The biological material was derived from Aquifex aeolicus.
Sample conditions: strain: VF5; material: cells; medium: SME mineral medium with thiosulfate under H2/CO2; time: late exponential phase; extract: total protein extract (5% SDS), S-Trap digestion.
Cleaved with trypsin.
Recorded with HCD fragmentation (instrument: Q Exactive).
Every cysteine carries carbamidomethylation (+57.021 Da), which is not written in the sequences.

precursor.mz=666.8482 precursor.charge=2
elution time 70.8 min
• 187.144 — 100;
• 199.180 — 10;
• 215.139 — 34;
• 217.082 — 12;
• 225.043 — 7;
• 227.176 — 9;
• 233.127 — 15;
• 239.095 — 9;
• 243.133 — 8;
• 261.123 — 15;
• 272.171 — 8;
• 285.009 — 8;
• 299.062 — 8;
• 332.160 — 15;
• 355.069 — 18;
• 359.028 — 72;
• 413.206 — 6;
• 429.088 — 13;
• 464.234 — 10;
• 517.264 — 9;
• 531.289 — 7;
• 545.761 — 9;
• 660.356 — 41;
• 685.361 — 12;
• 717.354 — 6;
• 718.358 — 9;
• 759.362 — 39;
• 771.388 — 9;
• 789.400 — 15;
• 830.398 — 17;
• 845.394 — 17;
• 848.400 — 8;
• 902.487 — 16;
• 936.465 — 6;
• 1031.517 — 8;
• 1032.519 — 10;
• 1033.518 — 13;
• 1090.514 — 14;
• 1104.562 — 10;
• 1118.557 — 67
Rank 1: TISEIEPVTTDK
How sure: firm, 99%
Monoisotopic mass: 1331.6820 Da | Precursor mass error: -0.1 ppm | Bonds covered: 6 of 11 | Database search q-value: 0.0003 | Protein: GTP-binding protein (aq_1844, O67698) | Organism: Aquifex aeolicus | Observed mass: 1331.682 Da | Stretches of unproven order: T1-I2, P7-V8, T9-K12
Annotated peaks:
- 187.144: a2
- 1118.557: y10
- 660.356: y6
- 215.139: b2
- 902.487: y8
- 789.400: y7
- 217.082: internal SE
- 464.234: y4
- 1032.519: y9+i
- 771.388: y7-H2O
- 1031.517: y9
- 243.133: internal EI
- 413.206: b4-H2O